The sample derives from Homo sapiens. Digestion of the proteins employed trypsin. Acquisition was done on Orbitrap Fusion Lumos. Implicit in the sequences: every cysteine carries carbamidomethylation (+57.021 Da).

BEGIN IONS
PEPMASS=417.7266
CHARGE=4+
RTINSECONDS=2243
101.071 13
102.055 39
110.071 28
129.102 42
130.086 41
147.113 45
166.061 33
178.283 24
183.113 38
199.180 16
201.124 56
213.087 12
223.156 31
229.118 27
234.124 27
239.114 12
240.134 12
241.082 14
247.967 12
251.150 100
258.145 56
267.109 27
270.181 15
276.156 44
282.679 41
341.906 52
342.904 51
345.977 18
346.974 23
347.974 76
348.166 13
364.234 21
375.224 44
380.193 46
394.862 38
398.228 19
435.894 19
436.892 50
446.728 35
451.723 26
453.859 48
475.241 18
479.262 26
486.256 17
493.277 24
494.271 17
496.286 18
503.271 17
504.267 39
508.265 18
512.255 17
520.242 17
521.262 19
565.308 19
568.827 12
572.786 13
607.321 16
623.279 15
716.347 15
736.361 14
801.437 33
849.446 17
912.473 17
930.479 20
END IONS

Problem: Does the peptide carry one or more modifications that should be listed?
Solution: No modifications to list.

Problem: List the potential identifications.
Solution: LLHEVQELTTEVEK - confident

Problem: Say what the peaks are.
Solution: 258.145 [y2-H2O], 380.193 [internal LHE], 147.113 [y1], 375.224 [y3], 276.156 [y2], 129.102 [y1-H2O], 130.086 [y1-NH3], 504.267 [y4], 102.055 [immonium E], 801.437 [y7-H2O], 110.071 [immonium H], 479.262 [internal LHEV], 493.277 [b4], 364.234 [b3], 930.479 [y8-H2O], 849.446 [b7], 486.256 [y4-H2O], 199.180 [a2], 101.071 [immonium Q]

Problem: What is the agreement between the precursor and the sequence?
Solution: m/z (calc) = 417.7267; error = -0.3 ppm.

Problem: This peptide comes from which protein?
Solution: Dynactin subunit 2 (DCTN2, Q13561), residues 106 to 119.

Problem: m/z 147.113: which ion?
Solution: The ion y1 gives the peak at m/z 147.113; it corresponds to the last residue (K), charge 1+.